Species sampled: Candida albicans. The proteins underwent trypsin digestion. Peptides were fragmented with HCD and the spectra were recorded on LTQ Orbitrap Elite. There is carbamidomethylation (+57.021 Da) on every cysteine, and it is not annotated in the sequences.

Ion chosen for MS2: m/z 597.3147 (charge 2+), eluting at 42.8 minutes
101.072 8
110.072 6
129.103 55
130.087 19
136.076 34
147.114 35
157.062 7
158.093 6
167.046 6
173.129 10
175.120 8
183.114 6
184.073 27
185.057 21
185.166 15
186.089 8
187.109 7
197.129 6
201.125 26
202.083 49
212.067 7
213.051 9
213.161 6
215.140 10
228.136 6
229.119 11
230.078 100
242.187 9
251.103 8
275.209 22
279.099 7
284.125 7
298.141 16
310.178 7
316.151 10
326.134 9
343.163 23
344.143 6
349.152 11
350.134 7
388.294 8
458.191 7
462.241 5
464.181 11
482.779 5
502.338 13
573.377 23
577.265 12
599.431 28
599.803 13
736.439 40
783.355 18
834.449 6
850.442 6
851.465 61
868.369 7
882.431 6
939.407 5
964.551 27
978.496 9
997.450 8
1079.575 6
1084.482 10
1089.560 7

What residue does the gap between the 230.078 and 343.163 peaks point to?
Between the peaks lies a gap of 113.085, matching leucine or isoleucine (L/I), for which the residue mass is 113.084.

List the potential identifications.
NDLDYANLKK
ID confidence: high

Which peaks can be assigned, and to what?
129.10 = y1-H2O+, 130.09 = y1-NH3+, 136.08 = imm Y, 147.11 = y1+, 158.09 = internal AN-CO, 186.09 = internal AN, 201.13 = internal DL-CO, 202.08 = a2+, 212.07 = b2-H2O+, 213.05 = b2-NH3+, 228.14 = internal NL, 229.12 = internal DL, 230.08 = b2+, 242.19 = internal LK, 251.10 = internal DY-CO, 275.21 = y2+, 279.10 = internal DY, 326.13 = b3-NH3+, 343.16 = b3+, 349.15 = internal YAN, 350.13 = internal DYA, 388.29 = y3+, 458.19 = b4+, 462.24 = internal YANL, 464.18 = internal DYAN, 482.78 = y8++, 502.34 = y4+, 573.38 = y5+, 736.44 = y6+, 851.47 = y7+, 964.55 = y8+, 1079.58 = y9+

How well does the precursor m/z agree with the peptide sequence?
The calculated m/z comes out at 597.3117, for an error of +5.1 ppm.

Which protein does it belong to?
Aspartate transaminase (AAT1, A0A1D8PHC9), residues 189 to 198.

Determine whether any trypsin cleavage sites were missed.
1 left uncut: after K9.